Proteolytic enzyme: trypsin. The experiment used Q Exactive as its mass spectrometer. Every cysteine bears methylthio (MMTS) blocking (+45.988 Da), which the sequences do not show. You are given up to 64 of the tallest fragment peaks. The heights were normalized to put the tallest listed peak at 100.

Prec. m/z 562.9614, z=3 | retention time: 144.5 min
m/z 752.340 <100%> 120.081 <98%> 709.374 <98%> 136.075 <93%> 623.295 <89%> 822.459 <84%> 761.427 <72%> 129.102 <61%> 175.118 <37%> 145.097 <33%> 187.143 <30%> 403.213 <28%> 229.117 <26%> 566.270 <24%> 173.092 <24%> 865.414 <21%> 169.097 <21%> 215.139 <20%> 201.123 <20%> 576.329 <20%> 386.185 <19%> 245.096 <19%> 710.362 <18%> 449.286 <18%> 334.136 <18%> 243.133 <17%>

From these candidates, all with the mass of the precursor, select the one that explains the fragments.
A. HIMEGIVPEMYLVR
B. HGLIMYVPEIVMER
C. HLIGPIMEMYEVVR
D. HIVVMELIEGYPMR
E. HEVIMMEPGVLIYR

Final answer: D, HIVVMELIEGYPMR. Matched b and y ions stand at 1 for A, 1 for B, 1 for C, 9 for D and 1 for E.

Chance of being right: 0.99
Matched peaks: 136.075 is imm. Y | 175.118 is y1 | 215.139 is EL-CO internal | 243.133 is EL internal | 386.185 is y3-NH3 | 403.213 is y3 | 449.286 is b4 | 566.270 is y4 | 623.295 is y5 | 709.374 is b6 | 710.362 is y12-NH3 2+ | 752.340 is y6 | 822.459 is b7 | 865.414 is y7